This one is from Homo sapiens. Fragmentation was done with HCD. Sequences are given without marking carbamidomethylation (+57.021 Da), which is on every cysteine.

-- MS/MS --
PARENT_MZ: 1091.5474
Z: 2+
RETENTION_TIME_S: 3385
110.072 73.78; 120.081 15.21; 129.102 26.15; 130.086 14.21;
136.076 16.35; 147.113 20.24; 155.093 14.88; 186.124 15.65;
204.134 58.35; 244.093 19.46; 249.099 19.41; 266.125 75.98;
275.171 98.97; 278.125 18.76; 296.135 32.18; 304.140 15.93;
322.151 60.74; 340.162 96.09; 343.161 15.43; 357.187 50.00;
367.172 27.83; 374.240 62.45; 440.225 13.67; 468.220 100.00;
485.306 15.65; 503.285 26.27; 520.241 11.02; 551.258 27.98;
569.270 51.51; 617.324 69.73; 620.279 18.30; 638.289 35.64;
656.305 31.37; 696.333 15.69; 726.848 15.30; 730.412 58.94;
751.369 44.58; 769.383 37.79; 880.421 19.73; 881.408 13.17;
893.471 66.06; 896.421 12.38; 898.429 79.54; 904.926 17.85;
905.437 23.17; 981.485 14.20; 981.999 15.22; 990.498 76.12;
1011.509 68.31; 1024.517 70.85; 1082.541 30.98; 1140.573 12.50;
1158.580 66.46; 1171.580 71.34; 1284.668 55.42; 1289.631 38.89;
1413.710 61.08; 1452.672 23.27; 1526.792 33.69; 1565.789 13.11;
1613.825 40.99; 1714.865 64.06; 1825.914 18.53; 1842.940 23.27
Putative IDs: {"TTHQTSLELFMYLNEVAGK": "99%"}
Mods: none | Precursor error: +1.2 ppm | Matched intensity: 89% | Species: Homo sapiens | Neutral mass: 2181.080 Da
Matched peaks: 110.072 imm(H), 120.081 imm(F), 129.102 y1-H2O, 130.086 y1-NH3, 136.076 imm(Y), 147.113 y1, 186.124 y2-H2O, 204.134 y2, 244.093 int NE, 266.125 int HQ, 275.171 y3, 322.151 b3-H2O, 340.162 b3, 343.161 int NEV, 367.172 int THQ, 374.240 y4, 440.225 a4, 468.220 b4, 503.285 y5, 520.241 int YLNE, 551.258 b5-H2O, 569.270 b5, 617.324 y6, 638.289 b6-H2O, 656.305 b6, 726.848 b12++, 730.412 y7, 751.369 b7-H2O, 769.383 b7, 880.421 b8-H2O, 881.408 b8-NH3, 893.471 y8, 896.421 b15-NH3++, 898.429 b8, 904.926 b15++, 990.498 y17++, 1011.509 b9, 1024.517 y9, 1082.541 p-H2O++, 1140.573 b10-H2O, 1158.580 b10, 1171.580 y10, 1284.668 y11, 1289.631 b11, 1413.710 y12, 1452.672 b12, 1526.792 y13, 1613.825 y14, 1714.865 y15, 1825.914 y16-NH3, 1842.940 y16